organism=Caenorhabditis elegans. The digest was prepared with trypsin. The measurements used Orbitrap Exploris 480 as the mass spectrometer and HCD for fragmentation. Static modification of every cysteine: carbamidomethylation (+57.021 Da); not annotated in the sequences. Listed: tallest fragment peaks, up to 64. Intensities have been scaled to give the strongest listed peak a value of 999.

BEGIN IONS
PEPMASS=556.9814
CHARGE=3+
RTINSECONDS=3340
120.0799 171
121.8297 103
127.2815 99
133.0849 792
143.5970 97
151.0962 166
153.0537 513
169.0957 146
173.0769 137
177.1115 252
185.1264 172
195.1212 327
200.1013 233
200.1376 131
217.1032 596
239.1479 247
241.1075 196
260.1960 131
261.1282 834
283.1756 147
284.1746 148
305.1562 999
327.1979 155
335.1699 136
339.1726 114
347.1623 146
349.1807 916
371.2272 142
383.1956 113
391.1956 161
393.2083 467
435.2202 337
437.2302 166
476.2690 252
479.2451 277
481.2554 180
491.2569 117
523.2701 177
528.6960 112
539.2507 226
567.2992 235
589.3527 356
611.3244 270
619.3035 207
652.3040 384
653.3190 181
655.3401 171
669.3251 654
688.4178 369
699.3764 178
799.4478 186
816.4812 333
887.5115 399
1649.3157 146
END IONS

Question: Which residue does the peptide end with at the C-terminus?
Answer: K = lysine.

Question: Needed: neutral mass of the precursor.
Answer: It comes to 1667.922 Da, via (m/z − 1.00728) × 3.

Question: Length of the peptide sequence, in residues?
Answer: 15 residues in total.

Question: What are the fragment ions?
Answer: y2+ +LK 260.20 | y3++ +E 195.12 | y4+ +S 476.27 | y5+ +L 589.35 | y6+ +V 688.42 | y7+ +Q 816.48 | y8+ +A 887.51 | b2+ +LA 185.13 | b6+ 669.33 | y3-H2O+ 371.23 | y7-NH3+ 799.45 | b6-NH3+ 652.30

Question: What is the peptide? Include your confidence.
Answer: {"LAQQNNIAQVLSELK": "almost certain"}

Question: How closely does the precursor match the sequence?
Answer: From the calculated m/z, 556.9808, an error of +1.0 ppm follows.

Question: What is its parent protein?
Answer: AP complex subunit beta (apb-1, Q9N4F3), residues 342 to 356.

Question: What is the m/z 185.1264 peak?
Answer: The peak at m/z 185.1264 comes from b2+, that is, the first 2 residues (LA), charge 1+.